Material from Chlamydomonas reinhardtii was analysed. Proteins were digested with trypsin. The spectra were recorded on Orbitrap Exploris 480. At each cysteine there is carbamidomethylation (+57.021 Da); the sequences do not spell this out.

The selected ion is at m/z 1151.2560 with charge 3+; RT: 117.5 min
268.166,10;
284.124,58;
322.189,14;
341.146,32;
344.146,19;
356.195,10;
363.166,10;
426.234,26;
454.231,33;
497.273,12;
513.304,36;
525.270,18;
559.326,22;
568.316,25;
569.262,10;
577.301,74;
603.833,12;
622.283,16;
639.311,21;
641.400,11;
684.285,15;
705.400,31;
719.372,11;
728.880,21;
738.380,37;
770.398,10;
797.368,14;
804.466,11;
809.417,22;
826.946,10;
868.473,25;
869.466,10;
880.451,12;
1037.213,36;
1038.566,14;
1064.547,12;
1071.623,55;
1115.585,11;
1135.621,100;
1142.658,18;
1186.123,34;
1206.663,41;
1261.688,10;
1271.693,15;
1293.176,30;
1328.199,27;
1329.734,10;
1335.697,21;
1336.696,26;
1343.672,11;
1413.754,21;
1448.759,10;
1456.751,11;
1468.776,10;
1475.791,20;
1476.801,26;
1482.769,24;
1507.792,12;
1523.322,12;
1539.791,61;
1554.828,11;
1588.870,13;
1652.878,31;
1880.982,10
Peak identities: y5 (577.301) | y6 (705.400) | y7 (868.473) | y9 (1038.566) | y10 (1135.621) | y10++ (568.316) | y11 (1206.663) | y11++ (603.833) | y12 (1335.697) | y13 (1482.769) | y14 (1539.791) | y14++ (770.398) | y15 (1652.878) | y15++ (826.946) | y22++ (1186.123) | y25++ (1328.199) | y28++ (1448.759) | y30++ (1554.828) | b3 (344.146) | b7 (684.285) | b8 (797.368) | y5-CH4SO (513.304) | y6-CH4SO (641.400) | y7-CH4SO (804.466) | y10-CH4SO (1071.623) | y11-CH4SO (1142.658) | y14-CH4SO (1475.791) | y15-CH4SO (1588.870) | internal PGI (268.166) | internal PDA (284.124) | internal PDAG (341.146) | internal GLAN (356.195) | internal TFN (363.166) | internal PDAGL (454.231) | internal PDAGLA (525.270) | internal PGIYK (559.326) | y12 iso1 (1336.696) | y14-CH4SO iso1 (1476.801)
Leading candidate: DDLPDAGLANVAATTFNLLGFEAPGIYKPSM[+15.9949]VK
Certainty: firm, 99%
Modifications: oxidation on M31
Monoisotopic mass: 3450.7381 Da
Error: +2.3 ppm
Cleavages seen: 15 of 32
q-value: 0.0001
Taxon: Chlamydomonas reinhardtii
Neutral mass: 3450.746 Da
Residues the ladder does not order: D1-L3, P4-D5, A6-G7, A9-V11, A12-L18, G25-I26, P29-K33